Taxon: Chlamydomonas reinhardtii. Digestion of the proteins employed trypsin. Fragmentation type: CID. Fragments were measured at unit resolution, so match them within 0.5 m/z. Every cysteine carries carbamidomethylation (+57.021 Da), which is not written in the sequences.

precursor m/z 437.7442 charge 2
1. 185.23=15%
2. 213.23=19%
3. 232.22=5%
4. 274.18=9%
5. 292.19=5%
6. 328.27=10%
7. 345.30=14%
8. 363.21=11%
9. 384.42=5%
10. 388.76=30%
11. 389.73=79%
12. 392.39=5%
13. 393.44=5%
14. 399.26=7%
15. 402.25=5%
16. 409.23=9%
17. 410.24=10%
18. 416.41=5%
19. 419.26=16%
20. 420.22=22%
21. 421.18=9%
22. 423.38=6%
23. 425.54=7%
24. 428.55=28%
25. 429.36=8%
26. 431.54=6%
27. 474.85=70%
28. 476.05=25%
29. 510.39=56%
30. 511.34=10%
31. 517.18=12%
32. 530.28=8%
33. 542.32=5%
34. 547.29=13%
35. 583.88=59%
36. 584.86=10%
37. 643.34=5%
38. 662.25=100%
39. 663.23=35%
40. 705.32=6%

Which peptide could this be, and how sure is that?
VLDAMLGR - 99%

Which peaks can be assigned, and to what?
m/z 185.23: a2
m/z 213.23: b2
m/z 232.22: y2
m/z 274.18: y5 2+
m/z 328.27: b3
m/z 345.30: y3
m/z 399.26: b4
m/z 530.28: b5
m/z 547.29: y5
m/z 643.34: b6
m/z 662.25: y6
m/z 663.23: y6 13C

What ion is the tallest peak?
The peak at m/z 662.25 belongs to y6, i.e. the last 6 residues (DAMLGR), charge 1+.

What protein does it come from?
Uncharacterized protein (CHLRE_17g723250v5, A0A2K3CQG3), residues 915 to 922.